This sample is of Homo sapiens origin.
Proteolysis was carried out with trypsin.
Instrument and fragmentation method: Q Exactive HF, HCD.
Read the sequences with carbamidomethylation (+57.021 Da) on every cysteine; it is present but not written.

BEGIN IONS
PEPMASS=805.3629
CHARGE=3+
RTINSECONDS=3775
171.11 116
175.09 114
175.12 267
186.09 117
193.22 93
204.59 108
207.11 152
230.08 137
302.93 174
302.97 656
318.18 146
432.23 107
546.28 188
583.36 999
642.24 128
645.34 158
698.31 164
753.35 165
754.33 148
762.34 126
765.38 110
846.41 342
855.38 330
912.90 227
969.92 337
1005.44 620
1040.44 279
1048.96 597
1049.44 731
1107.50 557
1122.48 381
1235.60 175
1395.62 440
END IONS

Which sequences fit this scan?
* GLFSANDWQCKTCSNVNWAR, 0.99

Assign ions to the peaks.
175.12: y1+ | 432.23: y3+ | 546.28: y4+ | 645.34: y5+ | 846.41: y7+ | 1107.50: y9+ | 1235.60: y10+ | 1395.62: y11+ | 698.31: y11++ | 762.34: y12++ | 855.38: y13++ | 912.90: y14++ | 969.92: y15++ | 1005.44: y16++ | 1048.96: y17++ | 1122.48: y18++ | 171.11: b2+ | 318.18: b3+ | 753.35: y12-H2O++ | 1040.44: y17-NH3++ | 186.09: internal AN | 230.08: internal ND

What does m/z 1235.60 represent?
m/z 1235.60 is labelled y10+, which refers to the last 10 residues (KTCSNVNWAR), charge 1+.